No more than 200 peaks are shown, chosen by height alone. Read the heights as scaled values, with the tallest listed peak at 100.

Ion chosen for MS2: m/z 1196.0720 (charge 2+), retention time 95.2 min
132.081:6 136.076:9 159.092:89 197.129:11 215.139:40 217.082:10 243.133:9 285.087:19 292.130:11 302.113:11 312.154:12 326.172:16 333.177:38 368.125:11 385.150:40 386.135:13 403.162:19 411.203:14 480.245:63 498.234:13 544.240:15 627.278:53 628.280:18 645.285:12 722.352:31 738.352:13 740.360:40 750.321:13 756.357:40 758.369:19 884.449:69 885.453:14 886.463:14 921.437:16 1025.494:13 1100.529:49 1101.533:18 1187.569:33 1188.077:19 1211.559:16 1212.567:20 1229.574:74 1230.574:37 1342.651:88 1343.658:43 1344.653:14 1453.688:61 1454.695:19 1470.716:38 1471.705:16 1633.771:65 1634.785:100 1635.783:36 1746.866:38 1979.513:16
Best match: ELWDTLYQLETDKFEFGEK (confident)
Modifications: none
Matched intensity: 88%
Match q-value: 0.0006
Protein: Troponin T, fast skeletal muscle (Tnnt3, Q9QZ47)
Protein positions: 216-234
Species: Mus musculus
Measured neutral mass: 2390.129 Da
Residues whose order the peaks leave open: E1-L2, W3-D4, T11-D12, F14-E15, G17-K19
Assignments: Imm-Y at 136.076; Imm-W at 159.092; a2 at 215.139; internal DT at 217.082; b2 at 243.133; internal YQ at 292.130; internal WD at 302.113; y3 at 333.177; internal WDT-H2O at 385.150; internal WDT at 403.162; b3-H2O at 411.203; y4 at 480.245; b4 at 544.240; b5-H2O at 627.278; b5-H2O M+1 at 628.280; b5 at 645.285; y6-H2O at 738.352; b6-H2O at 740.360; y6 at 756.357; b6 at 758.369; y7 at 884.449; y7 M+1 at 885.453; y7 M+2 at 886.463; b7 at 921.437; y9 at 1100.529; y9 M+1 at 1101.533; parent-NH3^2 at 1187.569; parent-NH3^2 M+1 at 1188.077; y10-H2O at 1211.559; y10-H2O M+1 at 1212.567; y10 at 1229.574; y10 M+1 at 1230.574; y11 at 1342.651; y11 M+1 at 1343.658; y11 M+2 at 1344.653; y12-NH3 at 1453.688; y12-NH3 M+1 at 1454.695; y12 at 1470.716; y13 at 1633.771; y13 M+1 at 1634.785; y13 M+2 at 1635.783; y14 at 1746.866

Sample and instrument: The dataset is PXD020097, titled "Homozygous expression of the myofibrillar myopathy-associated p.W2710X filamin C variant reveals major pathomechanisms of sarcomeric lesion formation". Species of origin: Mus musculus. Digestion was done with trypsin. Run on Q Exactive.